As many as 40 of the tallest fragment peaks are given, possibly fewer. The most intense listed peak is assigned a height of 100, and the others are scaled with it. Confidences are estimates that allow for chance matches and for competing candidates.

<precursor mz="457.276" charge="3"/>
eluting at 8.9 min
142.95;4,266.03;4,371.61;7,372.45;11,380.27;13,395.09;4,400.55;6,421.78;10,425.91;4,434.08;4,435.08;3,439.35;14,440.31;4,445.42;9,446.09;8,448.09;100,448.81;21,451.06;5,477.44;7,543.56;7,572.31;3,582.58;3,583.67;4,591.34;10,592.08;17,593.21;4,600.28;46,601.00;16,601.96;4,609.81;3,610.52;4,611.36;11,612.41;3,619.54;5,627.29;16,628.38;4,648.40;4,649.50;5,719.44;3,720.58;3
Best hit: GINK(+4)GHK(+4)FNNTK(+4) (prob. 0.99)
Formula: C59H84[2H]12N20O17; Matched intensity: 38%; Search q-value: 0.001; Measured neutral mass: 1368.806 Da; Residues the ladder does not order: G1-I2, N9-K12
Annotated peaks: 372.45 b7(2+) | 380.27 y6(2+) | 446.09 b8(2+) | 448.81 y7(2+) | 477.44 y8(2+) | 543.56 y9(2+) | 591.34 y10-18(2+) | 600.28 y10(2+) | 611.36 b6 | 612.41 b6+i | 627.29 y5 | 628.38 y5+i

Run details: The sample analysed here came from Saccharomyces cerevisiae. Sample conditions: material: whole cells; medium: SD medium pH 4.0 with arginine and lysine; time: 1 h; extract: SDS-PAGE gel slice, trypsin digest; silac mix: light untreated control and heavy 1 mM NaNO2. The peptides result from digestion with trypsin. Peptides were fragmented with CID and the spectra were recorded on LTQ Orbitrap. Expect fragment mass errors of up to 0.5 m/z.